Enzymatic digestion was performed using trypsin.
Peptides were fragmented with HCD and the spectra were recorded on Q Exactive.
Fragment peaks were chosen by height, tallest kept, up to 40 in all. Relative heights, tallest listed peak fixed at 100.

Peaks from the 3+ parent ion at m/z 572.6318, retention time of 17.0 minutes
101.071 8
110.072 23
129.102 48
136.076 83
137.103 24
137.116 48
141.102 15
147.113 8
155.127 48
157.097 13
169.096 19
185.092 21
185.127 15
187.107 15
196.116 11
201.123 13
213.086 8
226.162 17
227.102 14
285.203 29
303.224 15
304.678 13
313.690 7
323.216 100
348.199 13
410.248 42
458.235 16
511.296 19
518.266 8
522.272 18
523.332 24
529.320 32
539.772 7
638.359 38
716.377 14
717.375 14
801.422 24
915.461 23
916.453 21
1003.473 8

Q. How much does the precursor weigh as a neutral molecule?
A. Subtract 1.00728 from the m/z and multiply the result by 3: 1714.874 Da.

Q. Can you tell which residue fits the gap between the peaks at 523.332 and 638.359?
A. The residue matching the gap of 115.027 is aspartate (D), residue mass 115.027.

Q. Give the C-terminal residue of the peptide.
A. K, that is, lysine.

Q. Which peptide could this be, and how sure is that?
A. {"K[+8.0142]R[+10.0083]PEPSSDYDLSPAK[+8.0142]": 0.99}

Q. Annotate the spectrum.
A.
- 155.127: y1
- 226.162: y2
- 323.216: y3
- 410.248: y4
- 523.332: y5
- 638.359: y6
- 801.422: y7
- 916.453: y8
- 1003.473: y9
- 303.224: b2
- 529.320: b4
- 313.690: b5²⁺
- 915.461: b8
- 458.235: b8²⁺
- 539.772: b9²⁺
- 137.116: y1-H2O
- 348.199: b6-H2O²⁺
- 141.102: int PA-CO
- 157.097: int PS-CO
- 169.096: int PA
- 185.092: int PS
- 201.123: int LS
- 227.102: int PE
- 136.076: imm(Y)

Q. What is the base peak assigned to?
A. m/z 323.216 is due to y3, that is, the last 3 residues (PAK), charge 1+.